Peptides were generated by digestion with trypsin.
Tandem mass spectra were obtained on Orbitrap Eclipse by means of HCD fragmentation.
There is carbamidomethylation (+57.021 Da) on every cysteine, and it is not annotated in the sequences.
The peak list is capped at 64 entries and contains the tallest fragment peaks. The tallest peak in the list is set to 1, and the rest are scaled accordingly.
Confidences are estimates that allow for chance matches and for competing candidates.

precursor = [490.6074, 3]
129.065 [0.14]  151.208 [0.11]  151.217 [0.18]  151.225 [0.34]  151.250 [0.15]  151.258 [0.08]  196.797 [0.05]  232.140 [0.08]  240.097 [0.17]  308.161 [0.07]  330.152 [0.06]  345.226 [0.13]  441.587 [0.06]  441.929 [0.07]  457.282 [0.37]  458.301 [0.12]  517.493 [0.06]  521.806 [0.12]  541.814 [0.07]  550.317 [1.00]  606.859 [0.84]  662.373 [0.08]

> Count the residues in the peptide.
It has 13 residues.

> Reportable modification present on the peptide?
No reportable modification.

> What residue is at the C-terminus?
That is arginine (R).

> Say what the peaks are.
232.140 (y2+), 240.097 (b2-H2O+), 345.226 (y3+), 457.282 (y8++), 521.806 (y9++), 550.317 (y10++), 606.859 (y11++), 662.373 (y12-NH3++)

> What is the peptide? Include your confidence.
EQLGEARDLLLGR
ID confidence: 99%
Runners-up: nothing close

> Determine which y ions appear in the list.
y2, y3, y8, y9, y10 and y11.

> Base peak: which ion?
At m/z 550.317 the ion is y10++, which denotes the last 10 residues (GEARDLLLGR), charge 2+.

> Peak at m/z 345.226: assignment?
mz=345.226; ion=y3+; description=the last 3 residues (LGR), charge 1+

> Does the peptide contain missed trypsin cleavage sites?
1 skipped, after R7.